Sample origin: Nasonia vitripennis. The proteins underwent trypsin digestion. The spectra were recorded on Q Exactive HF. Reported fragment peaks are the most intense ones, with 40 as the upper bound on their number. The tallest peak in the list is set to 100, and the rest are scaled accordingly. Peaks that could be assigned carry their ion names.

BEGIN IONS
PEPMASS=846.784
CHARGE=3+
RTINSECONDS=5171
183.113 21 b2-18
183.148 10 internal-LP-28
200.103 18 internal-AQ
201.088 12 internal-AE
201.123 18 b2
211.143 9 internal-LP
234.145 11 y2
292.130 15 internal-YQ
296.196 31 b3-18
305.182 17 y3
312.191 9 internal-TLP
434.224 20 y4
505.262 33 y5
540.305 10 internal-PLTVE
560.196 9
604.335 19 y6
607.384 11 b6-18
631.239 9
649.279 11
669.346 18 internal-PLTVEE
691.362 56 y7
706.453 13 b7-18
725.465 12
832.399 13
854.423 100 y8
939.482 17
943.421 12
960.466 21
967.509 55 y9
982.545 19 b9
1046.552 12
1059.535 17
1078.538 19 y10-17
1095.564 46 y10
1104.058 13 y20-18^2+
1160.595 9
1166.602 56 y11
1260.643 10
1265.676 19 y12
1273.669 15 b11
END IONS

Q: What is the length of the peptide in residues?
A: The peptide has 23 residues.

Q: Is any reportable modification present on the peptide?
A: No, none.

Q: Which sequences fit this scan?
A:
#1 VTLPLTVEEYQVAQLYSVAEASK (0.99)

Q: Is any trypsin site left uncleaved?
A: No missed sites.

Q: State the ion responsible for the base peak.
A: m/z 854.423 is y8: the last 8 residues (YSVAEASK), charge 1+.

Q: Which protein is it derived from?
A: Phosphatidylinositol transfer protein N-terminal domain-containing protein (100118122, A0A7M7GCT6), residues 8 to 30.